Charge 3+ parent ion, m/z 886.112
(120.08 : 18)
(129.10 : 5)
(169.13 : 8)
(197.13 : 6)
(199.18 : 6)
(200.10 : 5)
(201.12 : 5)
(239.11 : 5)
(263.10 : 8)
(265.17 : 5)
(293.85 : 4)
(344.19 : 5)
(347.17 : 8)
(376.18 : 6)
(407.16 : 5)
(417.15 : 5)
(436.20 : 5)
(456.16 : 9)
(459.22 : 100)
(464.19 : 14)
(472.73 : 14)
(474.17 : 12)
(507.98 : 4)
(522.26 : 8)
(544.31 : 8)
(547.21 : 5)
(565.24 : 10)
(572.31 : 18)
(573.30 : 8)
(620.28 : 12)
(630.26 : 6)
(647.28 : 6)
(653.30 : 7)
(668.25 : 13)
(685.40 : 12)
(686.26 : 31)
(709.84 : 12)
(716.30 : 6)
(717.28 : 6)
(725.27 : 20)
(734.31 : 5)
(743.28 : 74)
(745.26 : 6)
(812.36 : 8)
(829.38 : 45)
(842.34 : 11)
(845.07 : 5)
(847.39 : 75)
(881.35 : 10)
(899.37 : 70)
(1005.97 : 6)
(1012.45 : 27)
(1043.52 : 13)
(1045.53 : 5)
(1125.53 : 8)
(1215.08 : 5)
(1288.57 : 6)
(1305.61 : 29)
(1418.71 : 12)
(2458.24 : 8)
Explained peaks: 417.15 y3, 474.17 y4, 686.26 y6, 743.28 y7, 842.34 y8, 899.37 y9, 1012.45 y10, 1125.53 y11, 200.10 b2, 347.17 b3, 647.28 b6, 734.31 b7, 847.39 b8, 1043.52 b10, 1305.61 b12, 1418.71 b13, 456.16 y4-H2O, 668.25 y6-H2O, 725.27 y7-H2O, 881.35 y9-H2O, 630.26 b6-NH3, 716.30 b7-H2O, 717.28 b7-NH3, 829.38 b8-H2O, 1288.57 b12-NH3, 169.13 int. PV-CO, 197.13 int. PV, 201.12 int. SI, 239.11 int. HT, 263.10 int. FD, 344.19 int. PVF, 376.18 int. FDL, 459.22 int. PVFD, 572.31 int. PVFDL, 120.08 Imm-F
Best candidate: QAFQGDSIPVFDLLILGVGPDGHTC(+57.02)
How sure: very strong
Modified residues: carbamidomethylation on C25
Molecular formula: C119H182N30O37S
Calculated monoisotopic mass: 2655.3003 Da
Backbone bonds with an ion: 16 of 24
Source protein: 6-phosphogluconolactonase (PGLS, O95336)
Residues: 132-156

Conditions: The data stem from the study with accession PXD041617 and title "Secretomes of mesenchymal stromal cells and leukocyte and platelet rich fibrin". The sample analysed here came from Homo sapiens. Recorded for this sample: material: L-PRF conditioned medium; extract: conditioned medium, 3 kDa ultrafiltration. Proteolysis was carried out with trypsin. Setup: LTQ Orbitrap Elite, HCD.